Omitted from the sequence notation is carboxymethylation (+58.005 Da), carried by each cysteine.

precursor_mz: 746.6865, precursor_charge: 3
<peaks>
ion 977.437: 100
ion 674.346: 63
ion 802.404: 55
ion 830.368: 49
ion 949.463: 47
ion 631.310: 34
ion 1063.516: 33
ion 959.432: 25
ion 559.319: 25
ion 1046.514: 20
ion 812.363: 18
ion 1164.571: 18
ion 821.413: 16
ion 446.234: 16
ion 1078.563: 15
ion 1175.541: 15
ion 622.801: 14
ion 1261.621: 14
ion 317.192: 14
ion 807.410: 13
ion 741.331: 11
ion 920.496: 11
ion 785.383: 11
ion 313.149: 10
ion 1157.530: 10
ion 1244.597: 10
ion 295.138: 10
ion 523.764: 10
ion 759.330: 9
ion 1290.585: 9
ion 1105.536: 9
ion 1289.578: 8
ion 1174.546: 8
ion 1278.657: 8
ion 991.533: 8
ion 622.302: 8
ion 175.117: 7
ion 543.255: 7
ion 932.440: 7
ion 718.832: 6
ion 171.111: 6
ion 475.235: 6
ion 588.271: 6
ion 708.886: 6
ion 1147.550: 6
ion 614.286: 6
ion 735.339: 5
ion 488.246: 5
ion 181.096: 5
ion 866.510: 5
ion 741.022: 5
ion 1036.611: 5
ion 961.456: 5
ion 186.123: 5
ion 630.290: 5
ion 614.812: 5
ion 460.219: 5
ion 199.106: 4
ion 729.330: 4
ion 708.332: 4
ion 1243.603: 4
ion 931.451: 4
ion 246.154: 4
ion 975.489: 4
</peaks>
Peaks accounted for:
175.117: y1
246.154: y2
317.192: y3
446.234: y4
559.319: y5
674.346: y6
802.404: y7
949.463: y8
475.235: y8++
1063.516: y9
1164.571: y10
1261.621: y11
631.310: y11++
543.255: b4
630.290: b5
759.330: b6
830.368: b7
977.437: b8
1175.541: b10
588.271: b10++
1289.578: b11
718.832: b12++
785.383: y7-NH3
931.451: y8-H2O
932.440: y8-NH3
1243.603: y11-H2O
1244.597: y11-NH3
622.302: y11-H2O++
622.801: y11-NH3++
812.363: b7-H2O
959.432: b8-H2O
1157.530: b10-H2O
181.096: int PT-H2O
199.106: int PT
295.138: int PTN-H2O
313.149: int PTN
460.219: int FPTN
1290.585: b11 isotope
Candidate: ELYHSEAFPTNFQDLEAAR, probability 99%
Mods: none
Formula: C100H144N26O33
Share of listed intensity explained: 77%
Bonds covered: 15 of 18
Neutral mass: 2237.038 Da
Likely interfering peptide: AVGHLDDLPGALSALSDLHAHK/3 at m/z 746.39, with b2 171.111, b7 708.332, y7 807.410, b8 821.413, y8 920.496, b10 975.489, y9 991.533, y10 1078.563

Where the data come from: Sample: Sus scrofa. The sample: material: small intestinal submucosa; treatment: decellularized (commercial). Proteolysis: trypsin. Run on Orbitrap Fusion.